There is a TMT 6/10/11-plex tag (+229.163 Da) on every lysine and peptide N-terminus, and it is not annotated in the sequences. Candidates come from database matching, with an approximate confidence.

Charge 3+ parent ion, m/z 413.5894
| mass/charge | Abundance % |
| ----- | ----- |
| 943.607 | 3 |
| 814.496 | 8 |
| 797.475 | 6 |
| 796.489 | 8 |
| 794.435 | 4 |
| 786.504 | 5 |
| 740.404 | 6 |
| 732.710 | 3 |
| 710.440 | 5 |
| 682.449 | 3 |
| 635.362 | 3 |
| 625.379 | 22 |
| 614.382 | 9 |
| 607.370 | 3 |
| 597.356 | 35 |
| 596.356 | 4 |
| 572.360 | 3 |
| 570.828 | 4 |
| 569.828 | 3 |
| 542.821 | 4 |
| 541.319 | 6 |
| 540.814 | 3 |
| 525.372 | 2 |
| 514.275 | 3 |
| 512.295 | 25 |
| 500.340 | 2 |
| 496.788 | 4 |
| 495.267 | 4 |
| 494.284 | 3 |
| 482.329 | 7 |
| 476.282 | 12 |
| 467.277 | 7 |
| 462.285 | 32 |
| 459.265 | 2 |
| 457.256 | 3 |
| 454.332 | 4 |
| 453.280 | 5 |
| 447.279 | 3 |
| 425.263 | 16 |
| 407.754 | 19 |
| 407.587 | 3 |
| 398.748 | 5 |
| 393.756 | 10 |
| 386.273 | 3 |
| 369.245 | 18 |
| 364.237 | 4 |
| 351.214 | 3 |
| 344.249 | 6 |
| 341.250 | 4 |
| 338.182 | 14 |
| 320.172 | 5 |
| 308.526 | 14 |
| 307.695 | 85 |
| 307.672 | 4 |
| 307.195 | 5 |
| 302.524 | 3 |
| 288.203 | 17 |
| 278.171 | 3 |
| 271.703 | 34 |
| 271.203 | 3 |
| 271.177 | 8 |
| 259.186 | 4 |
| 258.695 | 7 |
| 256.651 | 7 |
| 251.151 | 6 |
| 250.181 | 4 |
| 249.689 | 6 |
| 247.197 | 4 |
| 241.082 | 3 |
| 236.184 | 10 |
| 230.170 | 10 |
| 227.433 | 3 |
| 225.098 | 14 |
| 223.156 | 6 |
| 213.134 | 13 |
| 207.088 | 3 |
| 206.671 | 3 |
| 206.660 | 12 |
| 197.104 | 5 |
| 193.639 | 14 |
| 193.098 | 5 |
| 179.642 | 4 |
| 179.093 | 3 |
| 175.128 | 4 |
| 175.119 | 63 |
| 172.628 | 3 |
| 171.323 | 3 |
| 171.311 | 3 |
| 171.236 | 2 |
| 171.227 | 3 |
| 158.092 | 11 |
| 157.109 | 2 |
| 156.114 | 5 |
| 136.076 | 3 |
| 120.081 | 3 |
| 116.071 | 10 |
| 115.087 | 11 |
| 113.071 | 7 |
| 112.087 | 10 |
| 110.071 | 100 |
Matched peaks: {"110.07": "Imm-H", "112.09": "Imm-R-NH3", "157.11": "y1-H2O", "158.09": "y1-NH3", "175.12": "y1", "193.64": "b1^2", "197.10": "int SH-CO", "207.09": "int SH-H2O", "213.13": "y3^2", "223.16": "int HL-CO", "225.10": "int SH", "230.17": "whole tag", "250.18": "b2^2", "251.15": "int HL", "256.65": "y4^2", "271.18": "y2-NH3", "288.20": "y2", "307.70": "b3^2", "320.17": "int LSH-H2O", "338.18": "int LSH", "364.24": "b4^2", "386.27": "b1", "398.75": "b5-H2O^2", "407.59": "precursor-H2O^3", "407.75": "b5^2", "425.26": "y3", "467.28": "b6-H2O^2", "476.28": "b6^2", "482.33": "b2-NH3", "494.28": "y4-H2O", "495.27": "y4-NH3", "512.30": "y4", "597.36": "b3-NH3", "607.37": "y5-H2O", "614.38": "b3", "625.38": "y5", "710.44": "b4-NH3", "740.40": "y6", "786.50": "a5", "796.49": "b5-H2O", "797.48": "b5-NH3", "814.50": "b5"}
Best candidate: RLDLSHLR (99%)
PTMs: only the fixed ones; Calculated monoisotopic mass: 1237.7458 Da; Precursor error: +0.5 ppm; Backbone bonds with an ion: 7 of 7; From protein: Rho guanine nucleotide exchange factor 1 (ARHGEF1, Q92888); Position in protein: 621-628; Measured neutral mass: 1237.746 Da; Stretches of unproven order: none

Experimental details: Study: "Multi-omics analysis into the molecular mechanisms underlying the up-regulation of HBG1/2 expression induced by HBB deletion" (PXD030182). The specimen is from Homo sapiens. Sample conditions: strain: HUDEP2; material: cells; mixed conditions: wild type and HBB knockout. The digesting enzyme was trypsin. Instrument: LTQ Orbitrap; fragmentation: HCD.